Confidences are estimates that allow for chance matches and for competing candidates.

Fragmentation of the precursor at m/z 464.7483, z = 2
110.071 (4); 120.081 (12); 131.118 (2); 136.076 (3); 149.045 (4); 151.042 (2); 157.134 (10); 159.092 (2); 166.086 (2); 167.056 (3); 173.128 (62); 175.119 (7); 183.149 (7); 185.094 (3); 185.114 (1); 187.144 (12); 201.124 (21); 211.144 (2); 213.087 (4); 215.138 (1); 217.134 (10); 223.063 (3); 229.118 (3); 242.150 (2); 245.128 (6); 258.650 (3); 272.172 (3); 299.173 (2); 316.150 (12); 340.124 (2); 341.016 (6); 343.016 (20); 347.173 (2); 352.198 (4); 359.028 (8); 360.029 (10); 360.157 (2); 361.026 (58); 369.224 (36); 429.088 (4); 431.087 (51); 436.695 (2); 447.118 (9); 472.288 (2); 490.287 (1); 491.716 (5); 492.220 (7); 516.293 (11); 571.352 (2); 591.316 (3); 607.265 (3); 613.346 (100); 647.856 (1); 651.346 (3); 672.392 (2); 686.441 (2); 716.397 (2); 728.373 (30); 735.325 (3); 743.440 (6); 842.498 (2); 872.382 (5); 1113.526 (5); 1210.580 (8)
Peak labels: {"175.119": "y1 +R", "272.172": "y2 +P", "369.224": "y3 +P", "516.293": "y4 +F", "258.650": "y4++", "613.346": "y5 +P", "728.373": "y6 +D", "201.124": "b2 +SL", "316.150": "b3 +D", "352.198": "y3-NH3", "173.128": "a2", "185.094": "internal-DP-CO", "213.087": "internal-DP", "217.134": "internal-PF-CO", "229.118": "internal-LD", "245.128": "internal-PF", "360.157": "internal-DPF", "120.081": "immonium F"}
Peptide call: SLDPFPPR (99%)
Theoretical neutral mass: 927.4814 Da
Error: +0.7 ppm
Share of listed intensity explained: 53%
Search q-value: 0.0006
Taxon: Homo sapiens
Termini: one end was not made by the enzyme
Order not fixed by the main ion series: S1-L2

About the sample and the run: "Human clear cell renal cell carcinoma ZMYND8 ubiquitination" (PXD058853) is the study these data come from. The sample was prepared from Homo sapiens. Conditions of this sample: strain: HEK293T; material: cell lysate immunoprecipitate; genotype: overexpression of tagged ZMYND8, ubiquitin and SPOP. Digest: trypsin. Spectrometer: LTQ Orbitrap Elite. The peak lists were processed by MaxQuant, which moves fragments of known charge to their 1+ m/z.